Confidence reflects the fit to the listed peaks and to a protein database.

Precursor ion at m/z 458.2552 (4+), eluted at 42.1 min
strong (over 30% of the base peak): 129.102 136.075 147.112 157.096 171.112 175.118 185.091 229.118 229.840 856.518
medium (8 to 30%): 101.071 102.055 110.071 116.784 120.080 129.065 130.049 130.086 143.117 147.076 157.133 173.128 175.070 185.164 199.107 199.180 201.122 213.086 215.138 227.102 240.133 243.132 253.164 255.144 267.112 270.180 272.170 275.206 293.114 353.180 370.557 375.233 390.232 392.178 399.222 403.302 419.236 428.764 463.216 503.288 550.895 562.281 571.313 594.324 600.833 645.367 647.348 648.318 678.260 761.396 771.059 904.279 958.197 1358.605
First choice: VAVEYLDPSPEVQKKK
ID confidence: secure, 99%
PTMs: none
Elemental formula: C83H136N20O26
Calculated mass: 1828.9935 Da
Matched intensity: 43%
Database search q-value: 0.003
Protein match: Mitotic checkpoint protein BUB3 (BUB3, O43684)
Taxon: Homo sapiens
Peak labels: imm Q at 101.071; imm E at 102.055; y1-H2O at 129.102; y1-NH3 at 130.086; imm Y at 136.075; a2 at 143.117; y1 at 147.112; b2 at 171.112; b3 at 270.180; y2 at 275.206; internal VEY at 392.178; b4 at 399.222; y3 at 403.302; y7^2+ at 428.764; internal AVEY at 463.216; b5 at 562.281; y7 at 856.518

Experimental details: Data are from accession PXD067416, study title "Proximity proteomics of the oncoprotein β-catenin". In terms of species, the sample is from Homo sapiens. The sample: strain: HEK293T; material: cells, streptavidin pull-down of biotinylated proteins; treatment: biotin; dose: 500 µM biotin; time: 3 h biotin labelling; medium: DMEM with 10% fetal bovine serum. Cleaved with trypsin. Fragmentation: HCD; instrument: LTQ Orbitrap Velos.